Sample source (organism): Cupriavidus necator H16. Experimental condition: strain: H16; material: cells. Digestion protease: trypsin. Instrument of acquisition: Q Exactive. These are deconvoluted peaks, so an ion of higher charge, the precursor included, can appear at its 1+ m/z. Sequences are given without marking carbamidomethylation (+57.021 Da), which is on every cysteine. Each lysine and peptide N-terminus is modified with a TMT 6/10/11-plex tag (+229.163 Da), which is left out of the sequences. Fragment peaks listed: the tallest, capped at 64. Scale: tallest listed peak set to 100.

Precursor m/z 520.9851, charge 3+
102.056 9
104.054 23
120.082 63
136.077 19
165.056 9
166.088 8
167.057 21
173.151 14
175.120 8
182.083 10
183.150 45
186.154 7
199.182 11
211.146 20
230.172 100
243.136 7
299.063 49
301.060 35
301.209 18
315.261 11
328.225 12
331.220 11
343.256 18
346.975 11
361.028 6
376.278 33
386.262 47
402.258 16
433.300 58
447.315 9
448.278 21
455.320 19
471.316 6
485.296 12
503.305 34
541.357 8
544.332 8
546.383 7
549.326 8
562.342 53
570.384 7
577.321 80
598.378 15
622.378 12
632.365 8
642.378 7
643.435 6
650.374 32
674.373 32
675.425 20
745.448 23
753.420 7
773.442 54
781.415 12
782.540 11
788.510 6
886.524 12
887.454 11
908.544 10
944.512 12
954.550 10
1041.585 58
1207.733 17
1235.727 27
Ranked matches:
1. AFEPVLIEGK (99%)
Elemental formula: C68[13C]8H123N13[15N]2O19 | Calculated monoisotopic mass: 1559.9329 Da | Error: +0.4 ppm | Cleavages seen: 9 of 9 | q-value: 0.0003 | Species: Cupriavidus necator | Precursor neutral mass: 1559.933 Da | Specificity: one end was not made by the enzyme | Stretches of unproven order: none
Labelled peaks:
- 376.278: y1 +K
- 433.300: y2 +G
- 562.342: y3 +E
- 675.425: y4 +I
- 788.510: y5 +L
- 301.209: b1 +A
- 448.278: b2 +F
- 577.321: b3 +E
- 674.373: b4 +P
- 773.442: b5 +V
- 886.524: b6 +L
- 544.332: y3-H2O
- 549.326: a3
- 745.448: a5
- 102.056: E immonium
- 120.082: F immonium
- 230.172: intact tag